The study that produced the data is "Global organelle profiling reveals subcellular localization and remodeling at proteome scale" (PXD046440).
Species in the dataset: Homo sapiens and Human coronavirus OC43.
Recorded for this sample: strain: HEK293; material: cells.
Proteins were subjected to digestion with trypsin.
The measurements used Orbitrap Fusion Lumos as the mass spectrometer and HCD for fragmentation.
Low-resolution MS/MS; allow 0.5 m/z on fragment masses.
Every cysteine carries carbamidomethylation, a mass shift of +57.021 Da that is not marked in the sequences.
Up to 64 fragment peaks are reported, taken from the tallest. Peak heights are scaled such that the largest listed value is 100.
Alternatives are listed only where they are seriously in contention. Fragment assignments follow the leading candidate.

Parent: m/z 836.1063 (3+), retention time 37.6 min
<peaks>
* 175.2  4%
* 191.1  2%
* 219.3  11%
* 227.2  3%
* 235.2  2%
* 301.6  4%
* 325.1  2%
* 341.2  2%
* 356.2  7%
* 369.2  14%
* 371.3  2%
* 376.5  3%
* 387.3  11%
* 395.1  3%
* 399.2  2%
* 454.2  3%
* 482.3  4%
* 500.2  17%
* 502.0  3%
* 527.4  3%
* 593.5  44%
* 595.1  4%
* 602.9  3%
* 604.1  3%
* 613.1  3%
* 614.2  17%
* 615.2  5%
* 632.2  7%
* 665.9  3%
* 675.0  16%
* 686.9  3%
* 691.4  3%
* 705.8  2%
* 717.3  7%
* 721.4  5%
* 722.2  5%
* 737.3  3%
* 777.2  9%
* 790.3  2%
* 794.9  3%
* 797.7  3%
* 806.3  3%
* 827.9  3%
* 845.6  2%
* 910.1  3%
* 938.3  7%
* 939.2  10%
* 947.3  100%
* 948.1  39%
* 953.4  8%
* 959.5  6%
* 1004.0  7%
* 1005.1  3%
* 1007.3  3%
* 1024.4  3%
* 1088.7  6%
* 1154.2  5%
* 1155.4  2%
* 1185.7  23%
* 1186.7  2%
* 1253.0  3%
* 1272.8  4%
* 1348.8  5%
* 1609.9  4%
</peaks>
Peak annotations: [(175.2, "y1"), (369.2, "b3-H2O"), (387.3, "b3"), (500.2, "b4"), (593.5, "y16-H2O+++"), (613.1, "b5"), (614.2, "y11++"), (691.4, "y6-H2O"), (777.2, "y14++"), (947.3, "y17++"), (953.4, "b8")]
Top candidate: EEQLIPQDIPDGHRAPPPLVQR with an M+1 precursor
Chance of being right: 0.25
Also possible: EEQLIPQ[Deamidated]DIPDGHRAPPPLVQR, 0.10; EEQLIPQDIPDGHRAPPPLVQ[Deamidated]R, 0.10
Measured neutral mass: 2505.297 Da (M+1 peak)